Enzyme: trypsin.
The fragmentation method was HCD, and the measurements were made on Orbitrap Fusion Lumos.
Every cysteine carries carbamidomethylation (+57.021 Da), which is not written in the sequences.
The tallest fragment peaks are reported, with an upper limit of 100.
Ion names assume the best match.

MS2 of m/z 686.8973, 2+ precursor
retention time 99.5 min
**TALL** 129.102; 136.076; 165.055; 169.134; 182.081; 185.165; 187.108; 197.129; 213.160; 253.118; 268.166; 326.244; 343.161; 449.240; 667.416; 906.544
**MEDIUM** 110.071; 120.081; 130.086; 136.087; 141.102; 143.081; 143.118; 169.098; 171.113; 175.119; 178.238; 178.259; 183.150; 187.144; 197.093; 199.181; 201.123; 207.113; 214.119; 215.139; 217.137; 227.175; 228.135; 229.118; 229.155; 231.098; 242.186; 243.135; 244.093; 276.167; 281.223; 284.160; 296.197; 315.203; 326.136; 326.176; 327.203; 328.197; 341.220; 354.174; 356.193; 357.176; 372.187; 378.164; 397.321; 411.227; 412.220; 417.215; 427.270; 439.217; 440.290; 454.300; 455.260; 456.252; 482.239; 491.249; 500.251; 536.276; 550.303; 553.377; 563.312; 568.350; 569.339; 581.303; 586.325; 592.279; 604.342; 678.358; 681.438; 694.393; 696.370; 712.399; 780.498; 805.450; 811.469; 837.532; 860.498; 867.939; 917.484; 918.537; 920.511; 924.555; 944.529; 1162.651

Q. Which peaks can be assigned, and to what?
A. 182.08 (y1 +Y); 253.12 (y2 +A); 449.24 (y4 +PV); 536.28 (y5 +S); 213.16 (b2 +VL); 326.24 (b3 +I); 553.38 (b6 +VGA); 667.42 (b8 +GG); 780.50 (b9 +L); 837.53 (b10 +G); 924.56 (b11 +S); 906.54 (b11-H2O); 185.17 (a2); 228.14 (internal VGA); 268.17 (internal PVA); 284.16 (internal SPV); 341.22 (internal IVGA); 136.08 (imm. Y)

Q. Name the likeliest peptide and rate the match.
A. VLIVGAGGLGSPVAY
Chance of being right: 0.99
Not ruled out: none